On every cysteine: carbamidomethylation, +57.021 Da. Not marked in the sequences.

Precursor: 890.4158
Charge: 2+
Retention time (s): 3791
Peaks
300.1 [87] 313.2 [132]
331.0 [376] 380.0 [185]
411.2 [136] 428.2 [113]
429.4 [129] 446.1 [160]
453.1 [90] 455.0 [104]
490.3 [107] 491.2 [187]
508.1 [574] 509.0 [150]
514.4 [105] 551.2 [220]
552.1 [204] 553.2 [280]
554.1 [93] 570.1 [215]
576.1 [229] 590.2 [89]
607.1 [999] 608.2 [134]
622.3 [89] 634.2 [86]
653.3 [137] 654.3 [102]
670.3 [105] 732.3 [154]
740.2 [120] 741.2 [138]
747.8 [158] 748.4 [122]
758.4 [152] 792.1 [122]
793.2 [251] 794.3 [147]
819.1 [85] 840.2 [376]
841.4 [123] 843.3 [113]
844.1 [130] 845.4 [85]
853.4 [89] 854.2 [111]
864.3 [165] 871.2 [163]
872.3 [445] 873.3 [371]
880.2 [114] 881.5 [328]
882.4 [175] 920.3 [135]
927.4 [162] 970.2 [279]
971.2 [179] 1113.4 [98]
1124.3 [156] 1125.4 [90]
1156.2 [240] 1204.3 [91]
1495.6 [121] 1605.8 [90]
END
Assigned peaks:
m/z 331.0: y2
m/z 446.1: y3
m/z 380.0: b4
m/z 508.1: b5
m/z 607.1: b6
m/z 793.2: b7
m/z 880.2: b8
m/z 881.5: p-H2O++
m/z 509.0: b5 iso1
m/z 608.2: b6 iso1
m/z 794.3: b7 iso1
Candidate: [Gln->pyro-Glu]-QPNGQVWSPQNDDRR (confidence 99%)
PTMs: cyclisation to pyroglutamate on the N-terminus
Calculated monoisotopic mass: 1778.8085 Da
Precursor error: +4.8 ppm
Explained intensity: 30%
Bonds covered: 7 of 14
Protein's organism: Escherichia coli
Observed mass: 1778.817 Da
Residues whose order the peaks leave open: Q1-G4, P9-D12

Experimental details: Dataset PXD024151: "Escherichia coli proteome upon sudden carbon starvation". Sample source (organism): Escherichia coli. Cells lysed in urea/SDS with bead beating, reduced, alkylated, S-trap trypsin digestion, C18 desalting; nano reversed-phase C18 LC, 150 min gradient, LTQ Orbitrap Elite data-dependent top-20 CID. Cleavage enzyme: trypsin. Mass spectrometer LTQ Orbitrap Elite, fragmentation CID. Fragments were measured at unit resolution, so match them within 0.5 m/z.